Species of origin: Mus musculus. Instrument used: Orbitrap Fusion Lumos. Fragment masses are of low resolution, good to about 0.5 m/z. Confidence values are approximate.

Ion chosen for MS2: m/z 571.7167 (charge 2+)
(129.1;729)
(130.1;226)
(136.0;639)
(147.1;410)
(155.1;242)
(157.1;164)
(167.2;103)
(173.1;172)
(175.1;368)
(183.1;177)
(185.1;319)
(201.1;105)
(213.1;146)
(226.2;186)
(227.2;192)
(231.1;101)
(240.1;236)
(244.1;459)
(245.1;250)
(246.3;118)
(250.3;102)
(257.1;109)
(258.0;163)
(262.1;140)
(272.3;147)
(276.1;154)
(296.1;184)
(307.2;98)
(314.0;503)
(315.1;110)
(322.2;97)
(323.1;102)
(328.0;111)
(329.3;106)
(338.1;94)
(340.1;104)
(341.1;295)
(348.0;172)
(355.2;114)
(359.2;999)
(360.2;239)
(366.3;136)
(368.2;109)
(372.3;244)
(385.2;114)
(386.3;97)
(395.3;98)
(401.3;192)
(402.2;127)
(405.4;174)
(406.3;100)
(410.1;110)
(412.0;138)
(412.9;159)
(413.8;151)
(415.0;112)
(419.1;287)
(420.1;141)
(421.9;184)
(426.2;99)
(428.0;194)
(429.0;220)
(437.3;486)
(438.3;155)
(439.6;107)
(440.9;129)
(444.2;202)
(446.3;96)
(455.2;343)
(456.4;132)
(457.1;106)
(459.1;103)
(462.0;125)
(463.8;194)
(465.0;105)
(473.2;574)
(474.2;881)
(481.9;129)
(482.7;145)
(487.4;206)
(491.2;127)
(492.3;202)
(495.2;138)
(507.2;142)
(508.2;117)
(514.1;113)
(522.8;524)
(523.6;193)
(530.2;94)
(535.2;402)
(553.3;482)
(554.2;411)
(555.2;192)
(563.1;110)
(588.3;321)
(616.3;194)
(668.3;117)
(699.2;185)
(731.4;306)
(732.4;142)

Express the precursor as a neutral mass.
First m/z − 1.00728, then × 2: 1141.419 Da.

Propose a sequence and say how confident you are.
{"S(ph)DEDEKPDK": "very strong, 99%"}

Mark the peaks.
129.1 → y1-H2O
147.1 → y1
185.1 → b2-H3PO4
262.1 → y2
314.0 → b3-H3PO4
359.2 → y3
360.2 → y3 iso1
412.0 → b3
487.4 → y4
522.8 → precursor-H3PO4++
616.3 → y5
731.4 → y6
732.4 → y6 iso1

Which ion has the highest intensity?
At m/z 359.2 the ion is y3, which denotes the last 3 residues (PDK), charge 1+.

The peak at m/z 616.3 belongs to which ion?
The peak at m/z 616.3 comes from y5, that is, the last 5 residues (EKPDK), charge 1+.

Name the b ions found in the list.
b3.

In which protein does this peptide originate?
Transcription elongation factor A protein-like 3 (Tceal3, Q8R0A5), residues 30 to 38.